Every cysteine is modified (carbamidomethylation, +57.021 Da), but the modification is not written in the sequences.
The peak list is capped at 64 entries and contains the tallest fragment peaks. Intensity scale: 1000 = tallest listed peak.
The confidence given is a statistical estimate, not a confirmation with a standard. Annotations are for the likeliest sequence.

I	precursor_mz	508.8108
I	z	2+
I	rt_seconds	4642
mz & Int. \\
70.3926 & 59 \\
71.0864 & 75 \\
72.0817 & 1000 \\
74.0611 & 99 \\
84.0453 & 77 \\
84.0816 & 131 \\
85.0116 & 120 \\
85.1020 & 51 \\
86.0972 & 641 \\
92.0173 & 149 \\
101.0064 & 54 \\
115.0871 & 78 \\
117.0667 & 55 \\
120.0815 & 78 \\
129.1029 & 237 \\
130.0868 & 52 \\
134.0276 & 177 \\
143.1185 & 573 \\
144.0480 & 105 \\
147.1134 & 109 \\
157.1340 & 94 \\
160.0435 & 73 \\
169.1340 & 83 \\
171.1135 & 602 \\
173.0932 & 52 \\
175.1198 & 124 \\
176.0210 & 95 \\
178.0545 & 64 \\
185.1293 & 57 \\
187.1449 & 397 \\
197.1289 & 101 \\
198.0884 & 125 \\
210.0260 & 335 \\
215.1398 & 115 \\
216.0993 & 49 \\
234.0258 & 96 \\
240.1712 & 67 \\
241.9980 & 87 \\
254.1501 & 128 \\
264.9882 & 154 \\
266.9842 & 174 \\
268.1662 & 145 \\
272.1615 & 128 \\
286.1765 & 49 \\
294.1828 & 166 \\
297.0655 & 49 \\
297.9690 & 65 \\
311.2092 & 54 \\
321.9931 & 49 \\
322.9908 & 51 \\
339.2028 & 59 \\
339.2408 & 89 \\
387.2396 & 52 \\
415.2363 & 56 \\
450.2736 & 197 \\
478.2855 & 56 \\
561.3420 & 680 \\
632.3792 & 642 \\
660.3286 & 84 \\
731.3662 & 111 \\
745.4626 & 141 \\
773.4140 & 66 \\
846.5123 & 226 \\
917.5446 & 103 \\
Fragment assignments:
- Imm-V, 72.0817
- Imm-T, 74.0611
- Imm-K-NH3, 84.0816
- Imm-L/I, 86.0972
- Imm-F, 120.0815
- y1-H2O, 129.1029
- y1-NH3, 130.0868
- a2, 143.1185
- y1, 147.1134
- int. IA-CO, 157.1340
- b2, 171.1135
- int. AT, 173.0932
- int. IA, 185.1293
- int. TI-CO, 187.1449
- int. TI-H2O, 197.1289
- int. TI, 215.1398
- b3-H2O, 254.1501
- int. PGI, 268.1662
- b3, 272.1615
- int. ATI, 286.1765
- y2, 294.1828
- int. IAPG, 339.2028
- int. PGIF, 415.2363
- y9-H2O²⁺, 450.2736
- y5, 561.3420
- y6, 632.3792
- y7, 745.4626
- y8, 846.5123
- y9, 917.5446
Match: VATIAPGIFK
P(correct): 0.99
Theoretical neutral mass: 1015.6066 Da | Error: +0.4 ppm | Intensity explained: 68% | Backbone bonds with an ion: 7 of 9 | Observed mass: 1015.607 Da | Stretches of unproven order: P6-I8

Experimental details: Protease used: trypsin. Measurements were performed with Q Exactive as the instrument.